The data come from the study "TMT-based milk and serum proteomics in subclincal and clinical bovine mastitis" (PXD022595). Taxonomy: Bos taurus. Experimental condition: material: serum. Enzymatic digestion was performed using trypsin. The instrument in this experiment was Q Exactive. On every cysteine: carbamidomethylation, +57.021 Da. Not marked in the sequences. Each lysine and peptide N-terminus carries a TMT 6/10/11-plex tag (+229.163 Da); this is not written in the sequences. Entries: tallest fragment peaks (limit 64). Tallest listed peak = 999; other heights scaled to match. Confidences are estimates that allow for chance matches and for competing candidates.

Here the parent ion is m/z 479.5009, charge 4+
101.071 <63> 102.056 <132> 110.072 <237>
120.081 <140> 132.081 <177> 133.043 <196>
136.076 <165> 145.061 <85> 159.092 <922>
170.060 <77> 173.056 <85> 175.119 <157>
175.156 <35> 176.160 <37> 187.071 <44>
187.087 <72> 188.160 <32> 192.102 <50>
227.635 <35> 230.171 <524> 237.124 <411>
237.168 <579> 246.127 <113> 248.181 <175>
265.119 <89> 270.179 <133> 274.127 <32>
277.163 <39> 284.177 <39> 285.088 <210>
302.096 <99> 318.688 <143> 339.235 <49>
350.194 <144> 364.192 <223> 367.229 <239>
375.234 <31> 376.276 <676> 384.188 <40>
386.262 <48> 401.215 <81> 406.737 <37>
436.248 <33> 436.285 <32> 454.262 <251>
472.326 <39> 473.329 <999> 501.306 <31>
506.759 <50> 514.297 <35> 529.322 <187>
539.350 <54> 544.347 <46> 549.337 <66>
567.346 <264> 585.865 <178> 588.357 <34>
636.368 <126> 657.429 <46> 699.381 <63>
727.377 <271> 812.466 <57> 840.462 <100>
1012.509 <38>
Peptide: HSICIN[Deamidated]GEWDPK
Confidence in the match: 95%
Molecular formula: C79[13C]8H133N19[15N]2O25S
Monoisotopic mass: 1913.9711 Da
Mass error: +1.8 ppm
Explained intensity: 64%
Backbone bonds with an ion: 9 of 11
Assigned peaks:
102.056  immonium E
110.072  immonium H
133.043  immonium C(cam)
145.061  internal N[Deamidated]G-CO
159.092  immonium W
173.056  internal N[Deamidated]G
187.071  internal GE
227.635  b2++
230.171  cleaved tag
237.168  y2++
284.177  b3++
339.235  a1+
364.192  b4++
367.229  b1+
376.276  y1+
436.248  b2-H2O+
454.262  b2+
473.329  y2+
506.759  b7++
539.350  a3+
549.337  b3-H2O+
567.346  b3+
588.357  y3+
699.381  a4+
727.377  b4+
812.466  a5+
840.462  b5+
1012.509  b7+